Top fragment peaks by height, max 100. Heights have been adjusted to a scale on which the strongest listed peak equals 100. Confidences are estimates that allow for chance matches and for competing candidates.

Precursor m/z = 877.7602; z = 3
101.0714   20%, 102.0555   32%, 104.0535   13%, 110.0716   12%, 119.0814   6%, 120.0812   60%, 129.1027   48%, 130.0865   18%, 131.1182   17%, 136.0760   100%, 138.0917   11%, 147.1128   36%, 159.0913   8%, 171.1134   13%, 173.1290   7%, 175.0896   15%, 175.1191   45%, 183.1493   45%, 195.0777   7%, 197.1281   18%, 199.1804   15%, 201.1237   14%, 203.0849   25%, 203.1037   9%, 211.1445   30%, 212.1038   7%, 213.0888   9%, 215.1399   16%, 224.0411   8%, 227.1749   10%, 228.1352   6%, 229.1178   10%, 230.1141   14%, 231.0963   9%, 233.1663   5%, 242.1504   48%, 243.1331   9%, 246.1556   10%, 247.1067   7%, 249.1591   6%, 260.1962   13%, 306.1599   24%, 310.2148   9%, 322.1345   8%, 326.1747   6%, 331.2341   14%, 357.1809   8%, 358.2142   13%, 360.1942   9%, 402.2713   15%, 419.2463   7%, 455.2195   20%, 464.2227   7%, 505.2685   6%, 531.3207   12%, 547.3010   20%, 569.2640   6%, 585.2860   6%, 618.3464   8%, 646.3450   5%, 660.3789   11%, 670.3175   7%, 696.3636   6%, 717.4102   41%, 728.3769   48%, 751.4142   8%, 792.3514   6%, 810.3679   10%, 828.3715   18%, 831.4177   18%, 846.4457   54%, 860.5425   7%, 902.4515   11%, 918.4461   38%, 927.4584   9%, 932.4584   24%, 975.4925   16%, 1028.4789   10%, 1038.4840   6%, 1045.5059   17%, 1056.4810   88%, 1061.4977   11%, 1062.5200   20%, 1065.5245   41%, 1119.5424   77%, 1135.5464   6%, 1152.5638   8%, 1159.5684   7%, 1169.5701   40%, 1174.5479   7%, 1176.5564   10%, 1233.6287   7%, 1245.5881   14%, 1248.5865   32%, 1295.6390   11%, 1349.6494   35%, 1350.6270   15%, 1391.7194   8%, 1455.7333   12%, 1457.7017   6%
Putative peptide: TPINEDGTVEIITEGSEEGLQIMR (85%); or none of these (15%)
PTMs: none; Formula: C110H183N29O43S; Monoisotopic mass: 2630.2745 Da; Intensity explained: 36%; Bonds covered: 16 of 23; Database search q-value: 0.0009; Protein: Threonine--tRNA ligase 1 (thrS, P18255); Measured neutral mass: 2630.259 Da
What each peak is:
y1 175.12
y2 306.16
y3 419.25
y4 547.30
y5 660.38
y6 717.41
y7 846.45
y8 975.49
y9 1062.52
y10 1119.54
y11 1248.59
y12 1349.65
y16++ 902.45
b8 828.37
b9 927.46
b10 1056.48
b11 1169.57
y9-NH3 1045.51
b8-H2O 810.37
b10-H2O 1038.48
a2 171.11
immonium Q 101.07
immonium E 102.06
immonium M 104.05

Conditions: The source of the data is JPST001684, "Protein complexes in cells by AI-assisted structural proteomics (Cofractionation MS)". This sample is of Bacillus subtilis subsp. subtilis str. 168 origin. The study maps protein–protein interactions in Bacillus subtilis by combining in-cell crosslinking MS, co-fractionation MS and AlphaFold-Multimer structure prediction. In this co-fractionation dataset, lysates of cells crosslinked in vivo with DSSO and of untreated cells (three replicates each) were separated by size exclusion chromatography and fractions analysed by label-free LC-MS/MS to compare co-elution profiles. Sample details: strain: 168. Digestion protease: trypsin. These spectra were measured on Q Exactive.